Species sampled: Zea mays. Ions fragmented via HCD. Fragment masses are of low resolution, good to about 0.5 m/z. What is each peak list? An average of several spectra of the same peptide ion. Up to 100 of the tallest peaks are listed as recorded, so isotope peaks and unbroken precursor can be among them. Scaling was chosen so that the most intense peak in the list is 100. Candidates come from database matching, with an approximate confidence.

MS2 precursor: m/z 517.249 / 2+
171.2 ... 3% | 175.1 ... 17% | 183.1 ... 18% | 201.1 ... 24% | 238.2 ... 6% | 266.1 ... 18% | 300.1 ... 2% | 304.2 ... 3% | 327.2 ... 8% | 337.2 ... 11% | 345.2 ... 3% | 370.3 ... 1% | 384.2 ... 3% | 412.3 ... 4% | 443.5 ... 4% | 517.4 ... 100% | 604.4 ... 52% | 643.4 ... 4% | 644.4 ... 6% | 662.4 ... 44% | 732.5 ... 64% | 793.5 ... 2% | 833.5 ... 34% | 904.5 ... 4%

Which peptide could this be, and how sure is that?
EATAGGGDSLR (99%)

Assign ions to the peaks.
y1	175.1
y6	604.4
y8	732.5
y9	833.5
y10	904.5
b2	201.1
y7-18	643.4
y7-17	644.4
b2-18	183.1
b5-18	412.3
a4	345.2

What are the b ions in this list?
b2.